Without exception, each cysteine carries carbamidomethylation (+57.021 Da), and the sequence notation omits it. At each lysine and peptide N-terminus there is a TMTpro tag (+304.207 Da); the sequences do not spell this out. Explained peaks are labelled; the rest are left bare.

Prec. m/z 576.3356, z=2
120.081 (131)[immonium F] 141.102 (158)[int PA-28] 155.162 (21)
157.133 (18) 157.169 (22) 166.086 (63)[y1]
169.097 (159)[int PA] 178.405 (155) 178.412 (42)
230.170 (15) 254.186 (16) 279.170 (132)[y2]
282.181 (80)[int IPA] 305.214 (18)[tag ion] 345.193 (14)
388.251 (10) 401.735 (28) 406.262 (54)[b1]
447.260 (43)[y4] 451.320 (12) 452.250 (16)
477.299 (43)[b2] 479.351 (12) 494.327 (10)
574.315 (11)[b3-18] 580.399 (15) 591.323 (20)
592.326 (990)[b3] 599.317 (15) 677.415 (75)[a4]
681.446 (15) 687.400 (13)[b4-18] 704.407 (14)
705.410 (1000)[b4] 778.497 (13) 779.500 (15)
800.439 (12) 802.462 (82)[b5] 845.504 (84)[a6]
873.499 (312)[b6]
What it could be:
1. TADIPALF, confident, 99%
Modified residues: only the fixed ones; Molecular formula: C48[13C]7H87N9[15N]2O15; Monoisotopic mass: 1150.6559 Da; Matched intensity: 87%; Backbone bonds with an ion: 7 of 7; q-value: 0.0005; Protein: Protease-associated domain-containing protein 1 (PRADC1, Q9BSG0); Protein positions: 136-143; Species: Homo sapiens; Termini: one end was not made by the enzyme; Order taken from the database: none

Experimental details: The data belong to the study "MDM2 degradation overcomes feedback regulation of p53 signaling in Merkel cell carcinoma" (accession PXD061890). Species of origin: Homo sapiens. The protease used was trypsin. Fragmentation: HCD; instrument: Orbitrap Fusion Lumos.